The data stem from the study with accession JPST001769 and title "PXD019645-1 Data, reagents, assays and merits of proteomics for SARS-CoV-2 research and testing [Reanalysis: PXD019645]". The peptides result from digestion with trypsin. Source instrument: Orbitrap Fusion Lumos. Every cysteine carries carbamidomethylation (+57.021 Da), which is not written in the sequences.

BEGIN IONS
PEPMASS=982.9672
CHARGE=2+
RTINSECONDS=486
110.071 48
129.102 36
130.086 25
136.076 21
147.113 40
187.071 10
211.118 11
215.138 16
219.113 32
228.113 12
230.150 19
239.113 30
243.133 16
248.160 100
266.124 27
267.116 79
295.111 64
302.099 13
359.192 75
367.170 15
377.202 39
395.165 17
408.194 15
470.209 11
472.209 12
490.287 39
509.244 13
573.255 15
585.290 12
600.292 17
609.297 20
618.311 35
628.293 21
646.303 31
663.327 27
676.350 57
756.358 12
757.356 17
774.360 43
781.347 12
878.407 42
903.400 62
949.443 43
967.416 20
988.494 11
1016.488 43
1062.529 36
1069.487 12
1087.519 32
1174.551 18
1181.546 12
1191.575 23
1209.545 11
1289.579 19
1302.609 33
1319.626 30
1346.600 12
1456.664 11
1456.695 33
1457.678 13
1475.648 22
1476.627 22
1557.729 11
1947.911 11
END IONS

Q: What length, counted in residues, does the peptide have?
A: Number of residues: 17.

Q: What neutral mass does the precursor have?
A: M = (m/z − 1.00728) × 2 = 1963.920 Da.

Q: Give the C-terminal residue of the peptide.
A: K, lysine.

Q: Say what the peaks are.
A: y_1 147.113; y_2 248.160; y_3 377.202; y_4 490.287; y_6 676.350; y_8 878.407; y_9 949.443; y_10 1062.529; y_11 1191.575; y_12 1319.626; y_13 1456.695; y_14 1557.729; b_2 295.111; b_3 408.194; b_4 509.244; b_5 646.303; b_6 774.360; b_7 903.400; b_8 1016.488; b_9 1087.519; b_10 1174.551; b_11 1289.579; b_12 1346.600; b_13 1475.648; y_1-H2O 129.102; y_1-NH3 130.086; y_2-H2O 230.150; y_3-H2O 359.192; y_12-NH3 1302.609; b_5-H2O 628.293; a_2 267.116; a_8 988.494; internal GE 187.071; internal TH-CO 211.118; internal LT 215.138; internal TH 239.113; internal EL 243.133; internal HQ 266.124; internal DGE 302.099; internal THQ 367.170; internal HQE 395.165; immonium H 110.071; immonium Y 136.076

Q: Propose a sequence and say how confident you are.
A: {"YMLTHQELASDGEIETK": "99%"}

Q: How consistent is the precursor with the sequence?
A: We calculate m/z 982.9671, so the error is +0.1 ppm.